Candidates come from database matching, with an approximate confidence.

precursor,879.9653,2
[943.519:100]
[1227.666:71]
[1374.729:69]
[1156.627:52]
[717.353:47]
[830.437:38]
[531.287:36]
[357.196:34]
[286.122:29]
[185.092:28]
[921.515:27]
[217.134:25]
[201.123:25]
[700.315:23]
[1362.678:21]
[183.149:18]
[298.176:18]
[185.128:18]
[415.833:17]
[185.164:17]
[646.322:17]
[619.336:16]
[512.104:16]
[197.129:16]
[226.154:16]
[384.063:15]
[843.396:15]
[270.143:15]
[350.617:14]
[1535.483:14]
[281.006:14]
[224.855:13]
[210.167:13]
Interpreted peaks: 531.29 [y4] | 646.32 [y5 +D] | 830.44 [y7 +LA] | 943.52 [y8 +I] | 1156.63 [y10 +NV] | 1227.67 [y11 +A] | 1374.73 [y12 +F] | 286.12 [b3 +MGP] | 700.32 [b7-17] | 185.13 [int(LA)] | 197.13 [int(PV)]
Potential peptides: {"MGPVFANVILADEINR": 0.99}
PTMs: none
Monoisotopic mass: 1757.9134 Da
Mass error: +1.5 ppm
Bonds covered: 8 of 15
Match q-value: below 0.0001
Source protein: Magnesium chelatase, subunit I, putative (CT0063, Q8KGA5)
Position in protein: 108-123
Species: Chlorobaculum tepidum
Order not shown by the fragments: M1-P3, N7-V8, L10-A11, E13-R16

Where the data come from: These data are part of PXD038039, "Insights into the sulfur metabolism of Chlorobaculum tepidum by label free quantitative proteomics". Species: Chlorobaculum tepidum TLS. The sample: material: whole cell lysate; time: 40 hours post incubation. Protein cleavage by trypsin. Method used for fragmentation: HCD.